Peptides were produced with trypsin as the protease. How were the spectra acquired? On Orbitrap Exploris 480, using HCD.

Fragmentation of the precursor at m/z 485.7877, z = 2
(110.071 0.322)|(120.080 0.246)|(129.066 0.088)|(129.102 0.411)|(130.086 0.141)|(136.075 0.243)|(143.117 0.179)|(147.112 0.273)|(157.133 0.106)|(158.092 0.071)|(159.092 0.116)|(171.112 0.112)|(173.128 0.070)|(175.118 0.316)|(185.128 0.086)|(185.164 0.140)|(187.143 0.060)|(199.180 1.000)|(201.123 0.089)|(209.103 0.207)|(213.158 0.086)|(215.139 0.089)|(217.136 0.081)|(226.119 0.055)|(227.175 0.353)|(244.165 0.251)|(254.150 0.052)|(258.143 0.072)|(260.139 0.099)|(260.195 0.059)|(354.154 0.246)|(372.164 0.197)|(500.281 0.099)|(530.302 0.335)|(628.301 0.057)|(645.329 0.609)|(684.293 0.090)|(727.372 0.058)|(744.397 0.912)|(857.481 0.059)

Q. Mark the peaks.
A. 175.118: y1 +R | 530.302: y5 | 645.329: y6 +N[Deamidated] | 744.397: y7 +V | 857.481: y8 +I | 227.175: b2 +LI | 158.092: y1-17 | 628.301: y6-17 | 727.372: y7-17 | 199.180: a2 | 157.133: int AI-28 | 185.128: int AI | 185.164: int IV-28 | 213.158: int IV

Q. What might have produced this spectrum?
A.
* LIVN[Deamidated]GNAIR (firm, 98%)

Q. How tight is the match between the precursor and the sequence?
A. That is an error of +0.1 ppm, since the calculated m/z is 485.7876.